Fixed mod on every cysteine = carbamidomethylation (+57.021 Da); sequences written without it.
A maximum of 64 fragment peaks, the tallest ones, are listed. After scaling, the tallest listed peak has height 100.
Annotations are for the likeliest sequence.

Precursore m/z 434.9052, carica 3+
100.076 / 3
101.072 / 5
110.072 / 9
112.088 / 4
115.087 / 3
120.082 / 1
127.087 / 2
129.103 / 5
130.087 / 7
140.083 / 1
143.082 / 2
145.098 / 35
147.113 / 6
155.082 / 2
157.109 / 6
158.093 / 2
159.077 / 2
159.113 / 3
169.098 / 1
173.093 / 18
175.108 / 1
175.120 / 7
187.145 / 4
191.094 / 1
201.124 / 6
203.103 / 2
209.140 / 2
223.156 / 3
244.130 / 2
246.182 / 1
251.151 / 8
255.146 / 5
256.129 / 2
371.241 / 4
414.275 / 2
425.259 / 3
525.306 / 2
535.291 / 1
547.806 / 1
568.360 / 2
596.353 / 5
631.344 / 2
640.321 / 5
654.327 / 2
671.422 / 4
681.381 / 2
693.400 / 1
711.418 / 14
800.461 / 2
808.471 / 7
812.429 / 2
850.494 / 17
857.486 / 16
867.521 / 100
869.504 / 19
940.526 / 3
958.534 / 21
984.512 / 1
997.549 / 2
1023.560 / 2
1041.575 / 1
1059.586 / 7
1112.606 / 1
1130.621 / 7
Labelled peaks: 147.11 y1 +K; 246.18 y2 +V; 159.11 y3(2+) +A; 414.28 y4 +P; 671.42 y6 +TR; 800.46 y7 +E; 857.49 y8 +G; 958.53 y9 +T; 1059.59 y10 +T; 1130.62 y11 +A; 173.09 b2 +TA; 244.13 b3 +A; 129.10 y1-H2O; 130.09 y1-NH3; 940.53 y9-H2O; 1041.58 y10-H2O; 1112.61 y11-H2O; 155.08 b2-H2O; 145.10 a2; 112.09 immonium R-NH3
Best candidate: TAATTGETRPAVK
Chance of being right: 0.99
Also possible: none
Elemental formula: C54H95N17O20; Monoisotopic mass: 1301.6939 Da; Precursor error: -0.1 ppm; Explained intensity: 35%; Bonds covered: 10 of 12; Source protein: Methoxymalonate biosynthesis protein (SRIMR7_12715, A0ABY3YZ74); Protein positions: 12-24; Residues the ladder does not order: T1-A2, T8-R9

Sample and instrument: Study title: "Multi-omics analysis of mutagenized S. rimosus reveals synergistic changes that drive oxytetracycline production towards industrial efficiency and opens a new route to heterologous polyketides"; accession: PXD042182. Sample origin: Streptomyces rimosus subsp. rimosus. Conditions of this sample: material: cells. Proteolytic enzyme: trypsin. Data acquired on Q Exactive HF. Fragment peaks have been charge-reduced to 1+ wherever their charge could be determined.